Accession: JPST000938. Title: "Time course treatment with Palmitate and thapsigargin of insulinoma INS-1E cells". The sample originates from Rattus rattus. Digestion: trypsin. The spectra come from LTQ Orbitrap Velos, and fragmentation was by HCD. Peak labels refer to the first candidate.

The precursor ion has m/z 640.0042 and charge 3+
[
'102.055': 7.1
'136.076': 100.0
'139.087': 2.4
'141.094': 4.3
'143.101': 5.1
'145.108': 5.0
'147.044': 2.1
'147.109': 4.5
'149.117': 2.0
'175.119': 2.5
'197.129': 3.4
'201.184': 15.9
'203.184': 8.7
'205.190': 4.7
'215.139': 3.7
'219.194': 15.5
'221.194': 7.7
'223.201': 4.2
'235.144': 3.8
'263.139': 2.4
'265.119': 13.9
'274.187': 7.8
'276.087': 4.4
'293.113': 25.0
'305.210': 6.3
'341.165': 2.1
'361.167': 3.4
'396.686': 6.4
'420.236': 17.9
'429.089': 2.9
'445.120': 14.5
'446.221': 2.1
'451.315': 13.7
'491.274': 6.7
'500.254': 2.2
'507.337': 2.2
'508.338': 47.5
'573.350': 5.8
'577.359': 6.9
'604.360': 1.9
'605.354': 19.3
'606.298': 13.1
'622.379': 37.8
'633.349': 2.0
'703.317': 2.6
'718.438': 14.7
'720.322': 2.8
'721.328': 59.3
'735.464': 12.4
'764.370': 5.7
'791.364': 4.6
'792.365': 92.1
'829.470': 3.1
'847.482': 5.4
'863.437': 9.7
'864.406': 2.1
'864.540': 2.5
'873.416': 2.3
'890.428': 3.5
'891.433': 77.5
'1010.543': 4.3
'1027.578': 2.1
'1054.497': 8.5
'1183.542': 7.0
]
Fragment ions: {"102.055": "imm. E", "136.076": "imm. Y", "235.144": "internal VY-CO", "263.139": "internal VY", "265.119": "internal YE-CO", "293.113": "internal YE", "305.210": "tag ion", "420.236": "b1", "451.315": "y1", "491.274": "b2", "500.254": "y11+++", "508.338": "y2", "605.354": "y3-NH3", "606.298": "b3", "622.379": "y3", "703.317": "b4-H2O", "718.438": "y4-NH3", "721.328": "b4", "735.464": "y4", "764.370": "a5", "792.365": "b5", "847.482": "y5-NH3", "863.437": "a6", "873.416": "b6-H2O", "891.433": "b6", "1010.543": "y6-NH3", "1027.578": "y6", "1054.497": "b7", "1183.542": "b8"}
Best match: [iTRAQ8plex]-DADDAVYELNGK[iTRAQ8plex] (very high)
Monoisotopic mass: 1916.9941 Da
Precursor mass error: -1.7 ppm
Share of listed intensity explained: 78%
Backbone bonds with an ion: 11 of 11
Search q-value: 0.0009